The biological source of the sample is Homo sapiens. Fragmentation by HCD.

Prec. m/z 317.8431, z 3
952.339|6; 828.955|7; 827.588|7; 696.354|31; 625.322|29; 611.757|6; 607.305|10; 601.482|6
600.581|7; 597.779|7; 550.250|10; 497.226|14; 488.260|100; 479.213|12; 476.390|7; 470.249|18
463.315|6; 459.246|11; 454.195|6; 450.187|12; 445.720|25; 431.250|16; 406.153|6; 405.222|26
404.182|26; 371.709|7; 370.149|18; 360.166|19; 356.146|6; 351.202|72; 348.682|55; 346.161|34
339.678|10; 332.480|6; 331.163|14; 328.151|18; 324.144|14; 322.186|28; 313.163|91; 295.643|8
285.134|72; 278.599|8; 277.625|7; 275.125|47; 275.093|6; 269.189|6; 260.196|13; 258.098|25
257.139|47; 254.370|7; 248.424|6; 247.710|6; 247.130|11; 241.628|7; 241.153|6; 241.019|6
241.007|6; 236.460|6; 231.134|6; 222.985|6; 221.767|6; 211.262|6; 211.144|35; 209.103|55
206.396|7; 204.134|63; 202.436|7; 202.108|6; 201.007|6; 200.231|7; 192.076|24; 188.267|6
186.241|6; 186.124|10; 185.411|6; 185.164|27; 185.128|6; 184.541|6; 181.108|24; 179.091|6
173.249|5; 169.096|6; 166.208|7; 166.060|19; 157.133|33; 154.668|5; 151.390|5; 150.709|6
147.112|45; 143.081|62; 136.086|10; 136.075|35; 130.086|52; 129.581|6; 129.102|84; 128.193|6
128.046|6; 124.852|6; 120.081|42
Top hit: [+43.0058]-VLAHHFGK (0.99)
Modifications: carbamylation on the N-terminus; Elemental formula: C44H66N14O10; Theoretical neutral mass: 950.5086 Da; Mass error: -1.2 ppm; Protein: Hemoglobin subunit beta (HBB, P68871); Organism: Homo sapiens; Precursor neutral mass: 950.507 Da; Residues the ladder does not order: none
Peak labels:
120.081,imm. F
129.102,y1-18
130.086,y1-17
143.081,b1
147.112,y1
186.124,y2-18
204.134,y2
313.163,y5^2
322.186,int. LAH
346.161,int. AHH
348.682,y6^2
351.202,y3
405.222,y7^2
459.246,int. LAHH
470.249,y4-18
479.213,int. HHFG
488.260,y4
625.322,y5
696.354,y6